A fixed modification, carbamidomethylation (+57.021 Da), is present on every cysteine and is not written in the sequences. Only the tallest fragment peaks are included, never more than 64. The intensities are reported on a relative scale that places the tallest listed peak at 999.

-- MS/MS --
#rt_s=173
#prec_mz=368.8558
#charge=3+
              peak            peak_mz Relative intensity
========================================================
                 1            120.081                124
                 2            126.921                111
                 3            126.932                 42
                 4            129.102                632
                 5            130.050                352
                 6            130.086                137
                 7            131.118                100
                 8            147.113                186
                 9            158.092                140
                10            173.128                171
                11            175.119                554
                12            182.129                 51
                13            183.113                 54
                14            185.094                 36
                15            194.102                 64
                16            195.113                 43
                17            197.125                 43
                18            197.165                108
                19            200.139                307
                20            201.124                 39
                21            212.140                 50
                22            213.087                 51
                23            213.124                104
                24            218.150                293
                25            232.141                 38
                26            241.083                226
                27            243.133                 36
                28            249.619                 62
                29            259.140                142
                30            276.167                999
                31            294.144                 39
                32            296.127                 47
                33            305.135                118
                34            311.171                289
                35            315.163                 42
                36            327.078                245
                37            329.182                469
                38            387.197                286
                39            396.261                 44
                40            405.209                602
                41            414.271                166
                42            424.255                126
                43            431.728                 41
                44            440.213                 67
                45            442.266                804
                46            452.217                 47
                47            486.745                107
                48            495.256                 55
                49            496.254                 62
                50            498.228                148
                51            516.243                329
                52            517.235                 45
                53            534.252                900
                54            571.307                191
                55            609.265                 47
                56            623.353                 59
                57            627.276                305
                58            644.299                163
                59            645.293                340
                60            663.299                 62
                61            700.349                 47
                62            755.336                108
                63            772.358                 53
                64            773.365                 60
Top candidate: KAELEEETR
Confidence: almost certain
Modified residues: none
Molecular formula: C45H77N13O19
Calculated monoisotopic mass: 1103.5459 Da
Bond coverage: 7 of 8
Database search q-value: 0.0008
Protein's organism: Stylophora pistillata
Measured neutral mass: 1103.546 Da
Residues the ladder does not order: K1-A2
Labelled peaks: {"175.119": "y1", "276.167": "y2", "405.209": "y3", "534.252": "y4", "663.299": "y5", "200.139": "b2", "329.182": "b3", "442.266": "b4", "571.307": "b5", "700.349": "b6", "158.092": "y1-NH3", "259.140": "y2-NH3", "387.197": "y3-H2O", "194.102": "y3-H2O^2", "516.243": "y4-H2O", "182.129": "b2-H2O", "183.113": "b2-NH3", "311.171": "b3-H2O", "424.255": "b4-H2O", "213.124": "b4-NH3^2", "414.271": "a4", "243.133": "internal EL"}

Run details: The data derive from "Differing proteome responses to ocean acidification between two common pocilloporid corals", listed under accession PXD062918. Sample organism: Stylophora pistillata. Experimental condition: material: whole body tissue; treatment: seawater pCO2 ~940 ppm; time: 62 days; medium: seawater at 28 C; method: Q Exactive HF, label-free. Cleavage enzyme: trypsin. Note that fragmentation was by HCD.